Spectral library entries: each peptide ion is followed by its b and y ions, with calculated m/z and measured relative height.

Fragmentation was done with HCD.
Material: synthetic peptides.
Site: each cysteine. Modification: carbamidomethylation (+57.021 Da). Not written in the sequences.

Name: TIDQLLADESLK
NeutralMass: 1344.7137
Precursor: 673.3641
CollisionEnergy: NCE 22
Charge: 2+
ions:
  147.113: 45  # y(1)
  215.139: 404  # b(2)
  260.197: 23  # y(2)
  330.166: 110  # b(3)
  347.229: 43  # y(3)
  458.225: 138  # b(4)
  476.271: 50  # y(4)
  508.785: 19  # y(9)^2
  566.298: 154  # y(10)^2
  571.309: 216  # b(5)
  591.298: 163  # y(5)
  622.840: 32  # y(11)^2
  662.336: 456  # y(6)
  684.393: 101  # b(6)
  755.430: 37  # b(7)
  775.420: 616  # y(7)
  870.457: 26  # b(8)
  888.504: 269  # y(8)
  999.499: 38  # b(9)
  1016.562: 137  # y(9)
  1086.531: 12  # b(10)
  1131.589: 999  # y(10)
  1199.615: 5  # b(11)

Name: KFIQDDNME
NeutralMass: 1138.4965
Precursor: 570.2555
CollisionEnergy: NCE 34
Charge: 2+
ions:
  148.060: 999  # y(1)
  276.171: 38  # b(2)
  279.101: 104  # y(2)
  389.255: 92  # b(3)
  517.313: 33  # b(4)
  632.340: 54  # b(5)
  747.367: 73  # b(6)
  861.410: 195  # b(7)
  992.451: 58  # b(8)

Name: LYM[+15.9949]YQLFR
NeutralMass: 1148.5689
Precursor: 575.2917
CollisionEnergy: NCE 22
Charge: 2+
ions:
  175.119: 115  # y(1)
  277.155: 396  # b(2)
  322.187: 193  # y(2)
  363.700: 4  # y(5)^2
  424.190: 280  # b(3)
  435.271: 173  # y(3)
  437.218: 360  # y(6)^2
  518.750: 543  # y(7)^2
  563.330: 201  # y(4)
  587.253: 44  # b(4)
  715.312: 63  # b(5)
  726.393: 644  # y(5)
  828.396: 65  # b(6)
  873.429: 999  # y(6)
  975.464: 39  # b(7)
  1036.492: 140  # y(7)

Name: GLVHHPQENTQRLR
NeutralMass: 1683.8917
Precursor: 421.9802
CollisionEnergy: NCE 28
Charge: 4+
ions:
  171.113: 145  # b(2)
  175.119: 73  # y(1)
  381.207: 746  # y(9)^3
  385.209: 42  # b(7)^2
  394.230: 46  # y(6)^2
  407.240: 49  # b(4)
  426.894: 262  # y(10)^3
  458.752: 80  # y(7)^2
  472.580: 716  # y(11)^3
  505.603: 811  # y(12)^3
  522.781: 130  # y(8)^2
  544.299: 110  # b(5)
  571.307: 999  # y(9)^2
  639.837: 750  # y(10)^2

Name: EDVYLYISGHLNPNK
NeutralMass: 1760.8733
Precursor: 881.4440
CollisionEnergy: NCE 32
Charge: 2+
ions:
  147.113: 51  # y(1)
  245.077: 843  # b(2)
  261.156: 102  # y(2)
  344.145: 999  # b(3)
  358.208: 471  # y(3)
  433.728: 23  # y(8)^2
  472.251: 333  # y(4)
  490.270: 27  # y(9)^2
  507.209: 286  # b(4)
  571.801: 52  # y(10)^2
  585.336: 150  # y(5)
  620.293: 179  # b(5)
  628.343: 36  # y(11)^2
  709.875: 38  # y(12)^2
  722.394: 120  # y(6)
  759.409: 11  # y(13)^2
  779.416: 244  # y(7)
  783.356: 84  # b(6)
  866.448: 616  # y(8)
  896.440: 19  # b(7)
  979.532: 475  # y(9)
  1142.595: 712  # y(10)
  1177.552: 39  # b(10)
  1255.679: 288  # y(11)
  1290.636: 34  # b(11)
  1404.679: 63  # b(12)
  1418.743: 123  # y(12)
  1517.811: 12  # y(13)
  1615.775: 8  # b(14)

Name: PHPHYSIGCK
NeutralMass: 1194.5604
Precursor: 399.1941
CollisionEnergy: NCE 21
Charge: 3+
ions:
  147.113: 37  # y(1)
  235.119: 713  # b(2)
  316.651: 143  # b(5)^2
  360.167: 67  # b(6)^2
  364.165: 195  # y(3)
  364.176: 195  # y(6)^2
  416.709: 25  # b(7)^2
  432.705: 79  # y(7)^2
  469.231: 178  # b(4)
  477.249: 117  # y(4)
  481.232: 999  # y(8)^2
  549.761: 284  # y(9)^2
  564.281: 257  # y(5)
  727.344: 151  # y(6)
  864.403: 55  # y(7)
  889.432: 24  # b(8)

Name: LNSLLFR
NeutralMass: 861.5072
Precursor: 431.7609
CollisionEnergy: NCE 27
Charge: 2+
ions:
  175.119: 96  # y(1)
  228.134: 274  # b(2)
  315.166: 92  # b(3)
  322.187: 164  # y(2)
  375.219: 19  # y(6)^2
  428.250: 14  # b(4)
  435.271: 528  # y(3)
  548.355: 207  # y(4)
  635.388: 999  # y(5)
  749.430: 523  # y(6)

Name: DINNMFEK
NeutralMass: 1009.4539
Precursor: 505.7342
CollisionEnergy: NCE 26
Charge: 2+
ions:
  147.113: 72  # y(1)
  229.118: 199  # b(2)
  276.155: 49  # y(2)
  343.161: 25  # b(3)
  391.679: 20  # y(6)^2
  423.224: 95  # y(3)
  448.221: 27  # y(7)^2
  457.204: 20  # b(4)
  554.264: 72  # y(4)
  588.245: 22  # b(5)
  668.307: 148  # y(5)
  735.313: 5  # b(6)
  782.350: 999  # y(6)
  864.356: 5  # b(7)
  895.434: 2  # y(7)